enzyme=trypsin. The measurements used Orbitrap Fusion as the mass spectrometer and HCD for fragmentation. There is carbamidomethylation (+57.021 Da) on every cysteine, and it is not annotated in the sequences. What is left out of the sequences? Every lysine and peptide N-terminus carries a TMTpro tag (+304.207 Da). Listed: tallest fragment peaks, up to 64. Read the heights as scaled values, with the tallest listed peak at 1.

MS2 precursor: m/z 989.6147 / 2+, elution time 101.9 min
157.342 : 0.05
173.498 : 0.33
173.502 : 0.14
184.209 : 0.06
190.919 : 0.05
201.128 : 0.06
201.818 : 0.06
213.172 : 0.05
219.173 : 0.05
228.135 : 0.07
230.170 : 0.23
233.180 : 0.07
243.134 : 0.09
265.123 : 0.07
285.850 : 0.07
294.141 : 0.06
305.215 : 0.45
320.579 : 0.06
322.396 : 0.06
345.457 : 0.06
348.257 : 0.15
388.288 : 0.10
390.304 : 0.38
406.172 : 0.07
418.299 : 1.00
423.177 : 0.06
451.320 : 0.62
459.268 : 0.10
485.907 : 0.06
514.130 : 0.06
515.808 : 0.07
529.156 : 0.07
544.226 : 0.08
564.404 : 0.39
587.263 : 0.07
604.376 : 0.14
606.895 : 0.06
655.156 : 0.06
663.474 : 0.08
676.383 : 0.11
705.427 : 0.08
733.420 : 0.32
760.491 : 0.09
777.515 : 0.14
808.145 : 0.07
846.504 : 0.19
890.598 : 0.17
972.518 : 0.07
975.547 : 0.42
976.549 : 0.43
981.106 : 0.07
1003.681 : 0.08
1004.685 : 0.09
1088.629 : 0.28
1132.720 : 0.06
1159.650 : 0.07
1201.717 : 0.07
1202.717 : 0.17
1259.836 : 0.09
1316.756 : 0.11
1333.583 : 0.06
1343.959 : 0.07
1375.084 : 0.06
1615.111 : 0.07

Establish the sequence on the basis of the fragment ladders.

Precursor at m/z 989.6147 and 2+, hence neutral mass 1977.215 Da.

In the y series, reading runs from the C-terminus and begins at water plus a proton (19.018):
y1 451.320: +432.302 = K(+304.21)
y2 564.404: +113.084 = L/I
y3 663.474: +99.070 = V
y4 777.515: +114.041 = N
y5 890.598: +113.083 = L/I
y6 1003.681: +113.083 = L/I
y7 1132.720: +129.039 = E
Subtracting the last y ion from MH+: 845.50 = unidentified residues

b ions: N-terminus first, starting mass one proton (1.007):
b1 418.299: +417.292 = L/I with the terminal +304.21
b2 604.376: +186.077 = W
b3 733.420: +129.044 = E
b4 846.504: +113.084 = L/I
b5 975.547: +129.043 = E
b6 1088.629: +113.082 = L/I
b7 1201.717: +113.088 = L/I

matched_peptide = IWELELINVLK; calculated_mass = 1977.216 Da. These steps cannot tell L from I.

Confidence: 0.99
Peak labels: 418.299 is b1; 451.320 is y1; 305.215 is cleaved tag; 976.549 is b5 iso1; 975.547 is b5; 564.404 is y2; 390.304 is a1; 733.420 is b3; 1088.629 is b6; 846.504 is b4; 890.598 is y5; 777.515 is y4; 604.376 is b2; 243.134 is internal-EL; 1004.685 is y6 iso1; 760.491 is y4-NH3; 1003.681 is y6; 705.427 is a3; 663.474 is y3; 228.135 is internal-IN; 1201.717 is b7; 981.106 is parent-NH3 2+; 1132.720 is y7